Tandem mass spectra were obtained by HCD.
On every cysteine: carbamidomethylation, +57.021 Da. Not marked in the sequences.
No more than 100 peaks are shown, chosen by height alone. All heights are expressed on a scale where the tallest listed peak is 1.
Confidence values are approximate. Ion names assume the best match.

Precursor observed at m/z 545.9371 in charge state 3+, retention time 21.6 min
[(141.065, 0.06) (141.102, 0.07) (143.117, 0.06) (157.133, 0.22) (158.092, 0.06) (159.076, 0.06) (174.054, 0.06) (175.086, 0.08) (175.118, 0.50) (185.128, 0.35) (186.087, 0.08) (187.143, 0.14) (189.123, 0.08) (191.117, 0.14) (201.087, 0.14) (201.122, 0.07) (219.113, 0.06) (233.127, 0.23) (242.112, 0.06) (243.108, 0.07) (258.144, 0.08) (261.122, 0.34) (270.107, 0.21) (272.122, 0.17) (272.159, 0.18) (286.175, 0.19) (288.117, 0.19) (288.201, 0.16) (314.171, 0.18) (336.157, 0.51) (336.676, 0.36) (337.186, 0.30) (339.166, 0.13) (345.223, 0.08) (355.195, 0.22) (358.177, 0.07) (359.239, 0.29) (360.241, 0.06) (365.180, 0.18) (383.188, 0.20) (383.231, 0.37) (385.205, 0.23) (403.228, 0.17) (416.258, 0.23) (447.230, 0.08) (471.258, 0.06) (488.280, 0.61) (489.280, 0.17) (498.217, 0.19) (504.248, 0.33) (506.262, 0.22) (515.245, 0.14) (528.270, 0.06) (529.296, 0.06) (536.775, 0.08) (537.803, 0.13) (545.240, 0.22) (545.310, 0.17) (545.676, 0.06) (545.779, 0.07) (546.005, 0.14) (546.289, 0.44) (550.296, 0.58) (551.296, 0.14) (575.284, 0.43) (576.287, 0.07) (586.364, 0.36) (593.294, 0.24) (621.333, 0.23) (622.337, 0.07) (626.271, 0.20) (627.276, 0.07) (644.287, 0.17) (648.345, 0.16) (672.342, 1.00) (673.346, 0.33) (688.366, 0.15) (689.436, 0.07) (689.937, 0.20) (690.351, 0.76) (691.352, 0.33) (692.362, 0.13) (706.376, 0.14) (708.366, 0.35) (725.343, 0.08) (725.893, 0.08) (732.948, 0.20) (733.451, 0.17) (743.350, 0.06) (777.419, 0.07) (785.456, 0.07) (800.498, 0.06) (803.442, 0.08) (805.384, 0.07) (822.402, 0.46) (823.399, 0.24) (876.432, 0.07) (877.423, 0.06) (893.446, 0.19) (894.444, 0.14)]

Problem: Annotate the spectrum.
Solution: y1-17 (158.092), y1 (175.118), y3 (403.228), y8^2 (447.230), b4-18 (498.217), y4 (550.296), y4 M+1 (551.296), y5 (621.333), y5 M+1 (622.337), b5-18 (626.271), b5-18 M+1 (627.276), b5 (644.287), y6-18 (690.351), y6-18 M+1 (691.352), y6-18 M+2 (692.362), y6 (708.366), b6-18 (725.343), b6 (743.350), y7-17 (805.384), y7 (822.402), y7 M+1 (823.399), y8 (893.446), y8 M+1 (894.444)

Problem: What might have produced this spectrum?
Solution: (+42.01)-ESKEQVANSAFVER - near certain

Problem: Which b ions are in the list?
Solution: b5 and b6.

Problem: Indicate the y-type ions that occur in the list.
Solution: y1, y3, y4, y5, y6, y7 and y8.

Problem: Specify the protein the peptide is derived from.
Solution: Heat shock protein HSP 90-beta (HSP90AB1, P08238), residues 489 to 502; the same sequence is also encoded elsewhere (other genes: 1).